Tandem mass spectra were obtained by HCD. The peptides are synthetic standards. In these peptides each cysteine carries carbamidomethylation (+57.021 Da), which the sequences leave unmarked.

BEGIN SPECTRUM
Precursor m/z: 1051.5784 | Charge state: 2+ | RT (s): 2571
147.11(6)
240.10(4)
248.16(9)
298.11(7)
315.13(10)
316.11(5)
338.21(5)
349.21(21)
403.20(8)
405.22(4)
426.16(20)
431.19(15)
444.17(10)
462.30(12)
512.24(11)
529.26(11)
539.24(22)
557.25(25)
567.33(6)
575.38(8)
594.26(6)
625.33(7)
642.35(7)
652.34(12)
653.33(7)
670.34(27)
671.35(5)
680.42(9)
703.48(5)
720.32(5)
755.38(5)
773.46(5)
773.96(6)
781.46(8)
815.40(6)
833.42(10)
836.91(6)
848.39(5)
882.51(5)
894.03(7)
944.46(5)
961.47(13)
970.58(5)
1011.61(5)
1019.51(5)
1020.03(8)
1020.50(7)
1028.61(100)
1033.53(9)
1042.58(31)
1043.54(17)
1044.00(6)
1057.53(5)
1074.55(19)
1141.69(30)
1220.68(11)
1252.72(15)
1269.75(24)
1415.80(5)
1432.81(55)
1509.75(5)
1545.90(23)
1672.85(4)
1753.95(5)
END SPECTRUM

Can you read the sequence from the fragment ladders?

Precursor record: m/z 1051.5784 | charge 2+ | neutral mass 2101.142 Da.

For the y series, read from the C-terminus and start from water plus a proton (19.018):
y1 147.11: +128.09 = K
y2 248.16: +101.05 = T
y3 349.21: +101.05 = T
y4 462.30: +113.09 = L/I
y5 575.38: +113.08 = L/I
y6 703.48: +128.10 = K
y(n) 1028.61: +325.13 = a gap of unknown composition
y(n) 1141.69: +113.08 = L/I
y(n) 1269.75: +128.06 = Q
y(n) 1432.81: +163.06 = Y
y(n) 1545.90: +113.09 = L/I
Subtract the last y ion from the whole peptide (MH+): 556.25 = a gap of unknown composition

b fragments, read from the N-terminus, starting with one proton (1.007):
b(n) 316.11: +315.10 = a gap that may be E + W (this step gives no order)
b(n) 444.17: +128.06 = Q
b(n) 557.25: +113.08 = L/I
b(n) 670.34: +113.09 = L/I
b(n) 833.42: +163.08 = Y
b(n) 961.47: +128.05 = Q
b(n) 1074.55: +113.08 = L/I
b(n) 1753.95: +679.40 = a gap of unknown composition
From the final b ion to the full peptide (MH+, water subtracted): 330.19 = a gap of unknown composition

So far the sequence reads {315.10}QLLYQL{325.13}KLLTTK, with masses in place of the unread parts. I and L are not distinguished.

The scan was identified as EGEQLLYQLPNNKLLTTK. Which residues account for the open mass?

EGE accounts for the 315.10 gap (calc. 315.107).
PNN accounts for the 325.13 gap (calc. 325.139).
Total: 2101.142 Da calculated, 2101.142 Da from the precursor.

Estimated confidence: very strong, 99%
What each peak is: y1 at 147.11; y2 at 248.16; b3-H2O at 298.11; int. GEQ at 315.13; b3 at 316.11; y3 at 349.21; int. LYQ at 405.22; b4-H2O at 426.16; b4 at 444.17; y4 at 462.30; a5 at 529.26; b5-H2O at 539.24; b5 at 557.25; y5 at 575.38; a6 at 642.35; b6-H2O at 652.34; b6 at 670.34; y6 at 703.48; b13-H2O++ at 755.38; y13++ at 773.46; y13++ isotope at 773.96; b7-H2O at 815.40; b7 at 833.42; y15++ at 894.03; b8 at 961.47; y9 at 1028.61; precursor-H2O++ at 1042.58; b9-NH3 at 1057.53; b9 at 1074.55; y10 at 1141.69; y11-NH3 at 1252.72; y11 at 1269.75; y12-NH3 at 1415.80; y12 at 1432.81; b13-H2O at 1509.75; y13 at 1545.90; b15 at 1753.95